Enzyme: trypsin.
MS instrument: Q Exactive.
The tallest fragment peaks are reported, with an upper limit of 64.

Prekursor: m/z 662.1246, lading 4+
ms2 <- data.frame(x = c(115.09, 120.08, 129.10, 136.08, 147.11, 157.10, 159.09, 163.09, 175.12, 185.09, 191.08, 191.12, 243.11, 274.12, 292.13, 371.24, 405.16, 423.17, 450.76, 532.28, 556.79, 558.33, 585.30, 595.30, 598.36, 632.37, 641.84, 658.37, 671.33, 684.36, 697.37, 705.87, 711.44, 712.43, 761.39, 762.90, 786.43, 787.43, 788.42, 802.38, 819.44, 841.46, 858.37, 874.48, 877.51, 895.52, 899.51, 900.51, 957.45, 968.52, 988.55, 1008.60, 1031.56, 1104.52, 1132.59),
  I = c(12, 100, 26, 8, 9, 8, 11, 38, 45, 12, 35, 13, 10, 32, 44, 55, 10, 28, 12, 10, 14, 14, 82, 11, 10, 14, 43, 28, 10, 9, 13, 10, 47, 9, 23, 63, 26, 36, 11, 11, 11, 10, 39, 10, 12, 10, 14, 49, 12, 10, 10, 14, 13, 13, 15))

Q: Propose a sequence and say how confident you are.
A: KLQDLLPSIINQLGPDNLDNLRR, 0.99

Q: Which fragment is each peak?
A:
175.12,y1+
450.76,y7++
556.79,y9++
585.30,y10++
598.36,b5+
641.84,y11++
697.37,y12-NH3++
705.87,y12++
711.44,b6+
762.90,y13++
819.44,y14++
877.51,b8-H2O+
895.52,b8+
900.51,y7+
1008.60,b9+

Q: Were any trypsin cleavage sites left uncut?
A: Yes, 2: after K1 and R22.

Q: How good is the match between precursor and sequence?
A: theoretical_mz=662.1238; error=+1.2 ppm.